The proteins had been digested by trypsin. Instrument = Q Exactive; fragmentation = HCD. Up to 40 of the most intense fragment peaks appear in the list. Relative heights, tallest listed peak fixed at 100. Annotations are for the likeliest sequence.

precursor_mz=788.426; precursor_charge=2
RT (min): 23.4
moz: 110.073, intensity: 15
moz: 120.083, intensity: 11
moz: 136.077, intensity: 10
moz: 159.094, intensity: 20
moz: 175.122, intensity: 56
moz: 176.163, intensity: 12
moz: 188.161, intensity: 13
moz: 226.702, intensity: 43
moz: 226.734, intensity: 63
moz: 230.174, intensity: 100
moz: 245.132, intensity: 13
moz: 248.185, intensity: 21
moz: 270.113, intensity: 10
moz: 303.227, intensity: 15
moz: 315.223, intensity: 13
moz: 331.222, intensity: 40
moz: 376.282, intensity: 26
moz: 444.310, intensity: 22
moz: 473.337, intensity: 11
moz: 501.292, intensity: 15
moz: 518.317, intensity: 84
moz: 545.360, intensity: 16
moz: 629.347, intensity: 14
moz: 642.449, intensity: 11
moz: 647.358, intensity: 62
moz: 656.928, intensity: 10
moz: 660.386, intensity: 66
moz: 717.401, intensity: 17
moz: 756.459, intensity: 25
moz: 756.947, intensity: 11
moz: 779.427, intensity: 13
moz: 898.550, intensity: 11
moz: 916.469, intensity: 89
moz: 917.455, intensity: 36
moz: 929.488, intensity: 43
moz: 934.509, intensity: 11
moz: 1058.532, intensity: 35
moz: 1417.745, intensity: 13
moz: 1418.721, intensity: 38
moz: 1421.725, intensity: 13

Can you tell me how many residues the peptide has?
It contains 12 residues.

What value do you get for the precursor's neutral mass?
Subtract 1.00728 from the m/z and multiply the result by 2: 1574.837 Da.

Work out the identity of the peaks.
y1 175.122 | y4 518.317 | y5 647.358 | y8 916.469 | b1 331.222 | b2 444.310 | b3 545.360 | b4 660.386 | b5 717.401 | b7 929.488 | b8 1058.532 | y4-NH3 501.292 | y5-H2O 629.347 | a1 303.227 | parent-H2O^2 779.427 | internal-PF 245.132 | internal-DGP 270.113 | immonium F 120.083 | intact tag 230.174

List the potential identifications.
[TMT6plex]-TLTDGPDEPFVR [high, 99%]

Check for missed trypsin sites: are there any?
None present.

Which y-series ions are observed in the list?
y1, y4, y5 and y8.

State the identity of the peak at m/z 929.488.
The ion b7 gives the peak at m/z 929.488; it corresponds to the first 7 residues (TLTDGPD), charge 1+.